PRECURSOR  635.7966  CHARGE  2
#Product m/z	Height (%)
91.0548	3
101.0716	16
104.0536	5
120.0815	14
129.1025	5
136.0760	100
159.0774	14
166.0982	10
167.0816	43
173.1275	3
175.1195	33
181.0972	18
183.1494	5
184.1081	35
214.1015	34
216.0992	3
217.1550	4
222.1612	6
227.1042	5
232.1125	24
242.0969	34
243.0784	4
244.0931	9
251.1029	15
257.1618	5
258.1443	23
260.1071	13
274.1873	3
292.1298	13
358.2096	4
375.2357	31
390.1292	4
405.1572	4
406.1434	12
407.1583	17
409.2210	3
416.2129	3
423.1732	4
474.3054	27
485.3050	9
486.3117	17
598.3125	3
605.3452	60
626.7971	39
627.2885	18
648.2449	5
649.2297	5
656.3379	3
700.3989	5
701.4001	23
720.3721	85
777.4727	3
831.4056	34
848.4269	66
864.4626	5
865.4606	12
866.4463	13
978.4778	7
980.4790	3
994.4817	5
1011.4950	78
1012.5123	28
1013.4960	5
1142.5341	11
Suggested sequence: QMYQDMVTVR (confidence 0.99)
Mods: none
Chemical formula: C53H87N15O17S2
Error: -4.7 ppm
Intensity explained: 66%
Cleavages seen: 9 of 9
Protein: Pyruvate dehydrogenase E1 component subunit alpha (BJF96_g4570, A0A2J8CZL4)
Position in protein: 80-89
Neutral mass: 1269.579 Da
Stretches of unproven order: none
Explained peaks:
a1: 101.0716
imm M: 104.0536
imm Y: 136.0760
y1: 175.1195
int. QD-CO: 216.0992
a2: 232.1125
b2-H2O: 242.0969
b2-NH3: 243.0784
int. QD: 244.0931
y2-NH3: 257.1618
b2: 260.1071
y2: 274.1873
int. YQ: 292.1298
y3-NH3: 358.2096
y3: 375.2357
b3-H2O: 405.1572
b3-NH3: 406.1434
int. YQD: 407.1583
b3: 423.1732
y4: 474.3054
y5: 605.3452
parent-H2O^2: 626.7971
parent-NH3^2: 627.2885
b5-H2O: 648.2449
b5-NH3: 649.2297
y6: 720.3721
y7-NH3: 831.4056
y7: 848.4269
y8: 1011.4950
y9: 1142.5341

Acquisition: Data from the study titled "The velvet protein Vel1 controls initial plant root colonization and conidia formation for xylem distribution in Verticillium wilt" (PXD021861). This one is from Verticillium dahliae JR2. Conditions of this sample: strain: JR2; material: mycelium; medium: potato dextrose medium; time: 72 h growth; extract: GFP-Trap affinity pull-down. Proteolysis: trypsin. Acquired on Q Exactive HF. Note that fragments of known charge are reported as if singly charged.